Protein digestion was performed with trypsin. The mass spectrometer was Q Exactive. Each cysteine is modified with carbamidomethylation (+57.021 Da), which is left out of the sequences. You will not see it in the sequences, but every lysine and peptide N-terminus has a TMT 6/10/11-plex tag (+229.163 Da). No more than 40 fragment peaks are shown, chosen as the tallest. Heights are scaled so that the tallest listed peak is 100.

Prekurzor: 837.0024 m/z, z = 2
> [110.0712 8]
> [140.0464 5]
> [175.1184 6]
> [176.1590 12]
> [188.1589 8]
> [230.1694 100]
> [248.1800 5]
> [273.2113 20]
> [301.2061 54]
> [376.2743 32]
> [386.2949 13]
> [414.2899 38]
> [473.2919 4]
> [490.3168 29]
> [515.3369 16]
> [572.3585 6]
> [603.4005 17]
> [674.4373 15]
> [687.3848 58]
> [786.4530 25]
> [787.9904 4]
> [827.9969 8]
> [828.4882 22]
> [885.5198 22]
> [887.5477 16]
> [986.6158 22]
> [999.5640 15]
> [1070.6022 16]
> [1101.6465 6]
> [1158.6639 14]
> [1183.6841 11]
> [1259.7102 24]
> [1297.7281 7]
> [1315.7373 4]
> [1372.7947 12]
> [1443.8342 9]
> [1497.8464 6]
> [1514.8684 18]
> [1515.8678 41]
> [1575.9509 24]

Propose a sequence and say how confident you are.
AITGDVVNALNK [99%]

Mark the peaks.
y1 = 376.2743 | y2 = 490.3168 | y3 = 603.4005 | y4 = 674.4373 | y6 = 887.5477 | y7 = 986.6158 | y8 = 1101.6465 | y9 = 1158.6639 | y10 = 1259.7102 | y11 = 1372.7947 | b1 = 301.2061 | b2 = 414.2899 | b3 = 515.3369 | b4 = 572.3585 | b5 = 687.3848 | b6 = 786.4530 | b7 = 885.5198 | b8 = 999.5640 | b9 = 1070.6022 | b10 = 1183.6841 | b11 = 1297.7281 | y2-17 = 473.2919 | a1 = 273.2113 | a2 = 386.2949 | prec-18^2 = 827.9969 | prec-17^2 = 828.4882 | cleaved tag = 230.1694

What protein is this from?
LIM domain-containing protein (NEMVEDRAFT_v1g160257, A7RLT9), residues 270 to 281.

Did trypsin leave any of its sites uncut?
No site was missed.